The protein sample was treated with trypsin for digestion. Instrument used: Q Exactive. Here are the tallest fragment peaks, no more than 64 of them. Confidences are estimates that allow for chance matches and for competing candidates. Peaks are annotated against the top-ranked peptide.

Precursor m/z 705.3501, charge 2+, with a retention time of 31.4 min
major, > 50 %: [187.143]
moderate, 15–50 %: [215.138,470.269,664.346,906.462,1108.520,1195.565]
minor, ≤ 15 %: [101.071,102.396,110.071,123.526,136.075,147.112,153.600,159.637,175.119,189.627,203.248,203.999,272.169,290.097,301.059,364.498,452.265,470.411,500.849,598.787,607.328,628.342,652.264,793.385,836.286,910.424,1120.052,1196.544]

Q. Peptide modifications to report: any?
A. No reportable modification.

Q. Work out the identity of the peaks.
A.
| m/z | ion |
|---|---|
| 175.119 | y1 +R |
| 272.169 | y2 +P |
| 470.269 | y4 +PT |
| 607.328 | y5 +H |
| 664.346 | y6 +G |
| 793.385 | y7 +E |
| 906.462 | y8 +L |
| 1108.520 | y10 +SD |
| 1195.565 | y11 +S |
| 215.138 | b2 +TL |
| 452.265 | y4-18 |
| 187.143 | a2 |
| 290.097 | int SSD |
| 110.071 | immonium H |

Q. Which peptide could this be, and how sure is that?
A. TLSSDLEGHPTPR [0.99]

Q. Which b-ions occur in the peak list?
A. b2.

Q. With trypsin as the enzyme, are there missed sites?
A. No site was missed.

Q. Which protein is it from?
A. Transketolase (Tktl, A0A0K2GG43), residues 101 to 113.

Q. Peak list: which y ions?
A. y1, y2, y4, y5, y6, y7, y8, y10 and y11.